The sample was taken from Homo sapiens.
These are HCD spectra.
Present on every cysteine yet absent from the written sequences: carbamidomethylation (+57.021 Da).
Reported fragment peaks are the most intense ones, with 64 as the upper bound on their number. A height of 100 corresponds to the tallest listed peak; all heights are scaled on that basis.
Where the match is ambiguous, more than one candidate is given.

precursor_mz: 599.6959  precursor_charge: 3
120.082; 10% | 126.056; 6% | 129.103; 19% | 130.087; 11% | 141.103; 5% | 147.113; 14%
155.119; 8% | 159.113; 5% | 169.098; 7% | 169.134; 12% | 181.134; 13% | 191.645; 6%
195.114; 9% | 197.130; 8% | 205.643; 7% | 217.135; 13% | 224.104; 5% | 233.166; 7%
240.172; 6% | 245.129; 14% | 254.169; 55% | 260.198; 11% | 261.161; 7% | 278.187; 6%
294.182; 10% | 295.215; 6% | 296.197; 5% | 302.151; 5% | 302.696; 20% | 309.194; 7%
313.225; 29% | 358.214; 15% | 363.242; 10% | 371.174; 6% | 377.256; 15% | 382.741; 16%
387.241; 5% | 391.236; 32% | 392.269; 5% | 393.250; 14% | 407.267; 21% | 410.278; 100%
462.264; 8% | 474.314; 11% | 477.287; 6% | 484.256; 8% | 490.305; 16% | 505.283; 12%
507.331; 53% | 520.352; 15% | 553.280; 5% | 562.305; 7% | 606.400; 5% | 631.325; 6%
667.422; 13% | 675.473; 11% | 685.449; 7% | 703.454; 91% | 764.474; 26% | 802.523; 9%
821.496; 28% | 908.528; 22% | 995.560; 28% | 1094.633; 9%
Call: KIAPPPVVSSGPFLFIK - confident
Calculated monoisotopic mass: 1796.0600 Da; Mass error: +3.2 ppm; Intensity explained: 82%; Precursor neutral mass: 1796.066 Da
What each peak is: 120.082 immonium F, 129.103 y1-H2O, 130.087 y1-NH3, 141.103 internal AP-CO, 147.113 y1, 169.098 internal AP, 195.114 internal PP, 197.130 b4-NH3++, 205.643 b4++, 217.135 internal PF-CO, 233.166 internal FL-CO, 245.129 internal PF, 254.169 b5++, 260.198 y2, 261.161 internal FL, 294.182 b6-NH3++, 295.215 b3-H2O, 296.197 b3-NH3, 302.151 internal GPF, 302.696 b6++, 313.225 b3, 358.214 internal PFL, 382.741 y6++, 391.236 internal PPPV, 392.269 b4-H2O, 393.250 b4-NH3, 407.267 y3, 410.278 b4, 490.305 b5-NH3, 505.283 internal PFLF, 507.331 b5, 520.352 y4, 667.422 y5, 685.449 b7-H2O, 703.454 b7, 764.474 y6, 802.523 b8, 821.496 y7, 908.528 y8, 995.560 y9, 1094.633 y10